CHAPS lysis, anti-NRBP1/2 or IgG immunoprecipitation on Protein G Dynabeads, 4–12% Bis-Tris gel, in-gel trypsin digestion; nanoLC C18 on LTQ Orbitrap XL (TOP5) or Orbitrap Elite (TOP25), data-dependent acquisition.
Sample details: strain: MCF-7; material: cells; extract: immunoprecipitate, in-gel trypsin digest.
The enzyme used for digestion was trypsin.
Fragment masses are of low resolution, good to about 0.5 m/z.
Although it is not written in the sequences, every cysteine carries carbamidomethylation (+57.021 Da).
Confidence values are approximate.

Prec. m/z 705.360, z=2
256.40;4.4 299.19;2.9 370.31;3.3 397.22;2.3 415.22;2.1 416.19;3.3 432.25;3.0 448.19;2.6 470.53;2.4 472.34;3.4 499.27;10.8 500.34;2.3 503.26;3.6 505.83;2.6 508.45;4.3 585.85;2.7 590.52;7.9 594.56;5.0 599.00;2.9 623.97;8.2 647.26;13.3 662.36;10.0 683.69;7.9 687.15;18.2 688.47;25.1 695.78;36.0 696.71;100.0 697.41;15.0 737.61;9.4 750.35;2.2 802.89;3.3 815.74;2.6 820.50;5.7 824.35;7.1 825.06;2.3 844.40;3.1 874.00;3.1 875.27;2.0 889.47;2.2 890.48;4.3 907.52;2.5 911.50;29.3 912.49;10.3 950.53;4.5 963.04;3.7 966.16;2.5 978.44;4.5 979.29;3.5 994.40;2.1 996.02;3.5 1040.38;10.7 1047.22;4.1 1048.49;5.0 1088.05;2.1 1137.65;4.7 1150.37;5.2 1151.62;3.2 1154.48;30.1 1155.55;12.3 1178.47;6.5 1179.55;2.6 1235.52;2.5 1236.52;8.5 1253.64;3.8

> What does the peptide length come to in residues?
The peptide is 13 residues long.

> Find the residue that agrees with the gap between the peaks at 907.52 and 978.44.
The residue mass of alanine (A) is 71.04, which matches the gap of 70.92.

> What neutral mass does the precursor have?
By the relation M = (m/z − 1.00728) × 2, M is 1408.705 Da.

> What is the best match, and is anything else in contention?
VRNESSFSASLGR
Estimated confidence: secure, 99%

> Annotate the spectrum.
| m/z | ion |
|---|---|
| 696.71 | p-18^2+ |
| 1154.48 | y11 |
| 911.50 | y9 |
| 1155.55 | y11 isotope |
| 499.27 | b4 |
| 1040.38 | y10 |
| 912.49 | y9 isotope |
| 737.61 | y7 |
| 824.35 | y8 |
| 1178.47 | b11 |
| 820.50 | b7 |
| 1048.49 | b10-17 |
| 978.44 | b9 |
| 890.48 | b8-17 |
| 503.26 | y5 |
| 979.29 | b9 isotope |
| 370.31 | b3 |
| 432.25 | y4 |
| 1179.55 | b11 isotope |
| 1235.52 | b12 |
| 907.52 | b8 |
| 500.34 | b4 isotope |
| 889.47 | b8-18 |
| 415.22 | y4-17 |